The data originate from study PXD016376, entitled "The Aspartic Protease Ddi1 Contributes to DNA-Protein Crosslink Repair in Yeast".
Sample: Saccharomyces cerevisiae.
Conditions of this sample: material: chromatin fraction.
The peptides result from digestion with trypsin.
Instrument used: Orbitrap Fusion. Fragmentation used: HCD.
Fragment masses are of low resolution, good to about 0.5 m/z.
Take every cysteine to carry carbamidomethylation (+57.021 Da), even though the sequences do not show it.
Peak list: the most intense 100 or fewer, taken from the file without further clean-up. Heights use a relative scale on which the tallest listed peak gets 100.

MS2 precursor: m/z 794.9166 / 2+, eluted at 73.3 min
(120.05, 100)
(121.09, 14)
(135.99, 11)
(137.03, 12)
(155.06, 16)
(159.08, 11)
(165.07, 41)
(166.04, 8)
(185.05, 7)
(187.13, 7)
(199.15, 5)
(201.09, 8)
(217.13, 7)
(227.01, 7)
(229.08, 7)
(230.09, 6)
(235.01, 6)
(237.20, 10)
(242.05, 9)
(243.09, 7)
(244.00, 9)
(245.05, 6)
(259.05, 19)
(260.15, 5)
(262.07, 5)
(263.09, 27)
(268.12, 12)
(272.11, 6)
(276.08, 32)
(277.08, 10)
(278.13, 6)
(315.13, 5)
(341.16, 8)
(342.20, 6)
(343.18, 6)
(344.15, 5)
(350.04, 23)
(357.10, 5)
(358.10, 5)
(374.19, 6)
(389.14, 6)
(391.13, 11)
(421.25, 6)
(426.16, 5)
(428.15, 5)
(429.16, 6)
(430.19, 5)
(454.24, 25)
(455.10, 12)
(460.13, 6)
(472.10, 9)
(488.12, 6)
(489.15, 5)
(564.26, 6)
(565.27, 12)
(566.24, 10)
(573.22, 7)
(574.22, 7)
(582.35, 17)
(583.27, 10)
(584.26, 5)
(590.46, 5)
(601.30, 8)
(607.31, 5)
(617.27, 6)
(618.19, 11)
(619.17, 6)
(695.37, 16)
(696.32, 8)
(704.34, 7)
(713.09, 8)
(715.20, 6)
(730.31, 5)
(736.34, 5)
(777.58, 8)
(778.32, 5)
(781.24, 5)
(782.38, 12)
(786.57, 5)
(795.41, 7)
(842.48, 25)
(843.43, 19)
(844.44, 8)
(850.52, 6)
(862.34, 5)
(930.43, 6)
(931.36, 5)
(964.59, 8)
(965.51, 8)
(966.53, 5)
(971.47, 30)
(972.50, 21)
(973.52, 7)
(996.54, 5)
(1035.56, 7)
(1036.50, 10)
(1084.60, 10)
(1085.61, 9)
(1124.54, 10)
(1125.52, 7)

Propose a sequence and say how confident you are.
FQDNLEFLQWLK[+8.0142]
Conf.: 99%
Lower-ranked matches: none found

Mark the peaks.
276.08 b2; 971.47 y7; 842.48 y6; 454.24 y3; 972.50 y7 M+1; 259.05 b2-NH3; 582.35 y4; 695.37 y5; 155.06 y1; 137.03 y1-H2O; 268.12 y2; 565.27 y4-NH3; 391.13 b3; 618.19 b5; 159.08 immonium W; 1084.60 y8; 601.30 b5-NH3; 696.32 y5 M+1; 564.26 y4-H2O; 488.12 b4-NH3; 730.31 b6-NH3

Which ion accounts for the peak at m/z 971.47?
At m/z 971.47 the ion is y7, which denotes the last 7 residues (EFLQWLK), charge 1+.